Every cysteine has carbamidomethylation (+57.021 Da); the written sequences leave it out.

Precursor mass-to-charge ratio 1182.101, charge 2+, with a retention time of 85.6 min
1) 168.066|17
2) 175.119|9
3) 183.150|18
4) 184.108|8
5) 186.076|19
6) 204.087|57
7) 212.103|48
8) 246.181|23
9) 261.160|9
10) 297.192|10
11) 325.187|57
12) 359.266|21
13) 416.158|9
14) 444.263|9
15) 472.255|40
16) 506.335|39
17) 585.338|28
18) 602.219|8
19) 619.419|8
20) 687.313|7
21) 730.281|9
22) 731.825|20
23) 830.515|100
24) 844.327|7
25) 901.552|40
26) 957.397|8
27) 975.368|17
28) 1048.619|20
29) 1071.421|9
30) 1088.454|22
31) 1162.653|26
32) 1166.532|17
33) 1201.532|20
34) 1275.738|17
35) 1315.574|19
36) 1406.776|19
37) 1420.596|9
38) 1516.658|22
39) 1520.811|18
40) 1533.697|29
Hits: {"LPTGCGEQNMLNFAPNIFIVK": "almost certain, 99%"}
Elemental formula: C106H167N27O30S2 | Monoisotopic mass: 2362.1814 Da | Share of listed intensity explained: 76% | Precursor neutral mass: 2362.187 Da | Stretches of unproven order: L1-Q8, P15-N16, V20-K21
Peak identities: 830.515: y7, 325.187: int(PNI), 212.103: int(PN), 472.255: int(PNIF), 901.552: y8, 506.335: y4, 1533.697: b14, 585.338: int(PNIFI), 1162.653: y10, 246.181: y2, 1088.454: b10, 1516.658: b14-NH3, 359.266: y3, 1048.619: y9, 1201.532: b11, 1406.776: y12, 1315.574: b12, 183.150: a2, 1520.811: y13, 1275.738: y11, 261.160: int(IF), 416.158: int(PTGC), 1071.421: b10-NH3, 957.397: b9, 619.419: y5, 184.108: int(PN-CO)

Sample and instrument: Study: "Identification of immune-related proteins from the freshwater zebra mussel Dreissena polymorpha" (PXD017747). Organism: Dreissena polymorpha. Digestion of the proteins employed trypsin. Run on Q Exactive HF.